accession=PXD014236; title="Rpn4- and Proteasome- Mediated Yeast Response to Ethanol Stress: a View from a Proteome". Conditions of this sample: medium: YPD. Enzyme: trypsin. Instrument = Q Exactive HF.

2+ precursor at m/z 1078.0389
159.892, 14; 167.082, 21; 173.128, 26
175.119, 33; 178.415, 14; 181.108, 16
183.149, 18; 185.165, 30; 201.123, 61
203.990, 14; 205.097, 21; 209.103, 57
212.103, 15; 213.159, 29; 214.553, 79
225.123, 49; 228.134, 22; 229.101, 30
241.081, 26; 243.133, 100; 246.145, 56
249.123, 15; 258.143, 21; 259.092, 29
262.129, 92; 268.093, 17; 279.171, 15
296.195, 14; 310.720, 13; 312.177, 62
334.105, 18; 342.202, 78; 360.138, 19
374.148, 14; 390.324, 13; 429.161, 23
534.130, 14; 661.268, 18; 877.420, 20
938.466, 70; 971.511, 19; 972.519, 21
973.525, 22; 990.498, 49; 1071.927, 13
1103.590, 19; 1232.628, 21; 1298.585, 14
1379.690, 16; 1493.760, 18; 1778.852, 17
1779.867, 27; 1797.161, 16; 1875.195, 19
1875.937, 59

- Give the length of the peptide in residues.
  It has 19 residues.

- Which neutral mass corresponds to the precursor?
  2154.063 Da, where the mass equals 2 times (m/z − 1.00728).

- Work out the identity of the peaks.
  y1 +R at 175.119, y7 at 877.420, y8 +L at 990.498, y9 +I at 1103.590, y10 +E at 1232.628, y11 +F at 1379.690, y12 +N at 1493.760, y15 +PST at 1778.852, y16 +P at 1875.937, y16++ at 938.466, b2 +HA at 209.103, b3-H2O at 262.129, a2 at 181.108, y15 13C at 1779.867

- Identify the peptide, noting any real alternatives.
    HAAPPSTNFEILNEMLNTR (confidence 90%)

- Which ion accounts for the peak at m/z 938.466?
  For m/z 938.466, the assignment is y16++: the last 16 residues (PPSTNFEILNEMLNTR), charge 2+.

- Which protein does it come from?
  Exosome complex exonuclease DIS3 (DIS3, Q08162), residues 755 to 773.

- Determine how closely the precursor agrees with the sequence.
  The calculated m/z equals 1078.0337; accordingly, the error equals +4.9 ppm.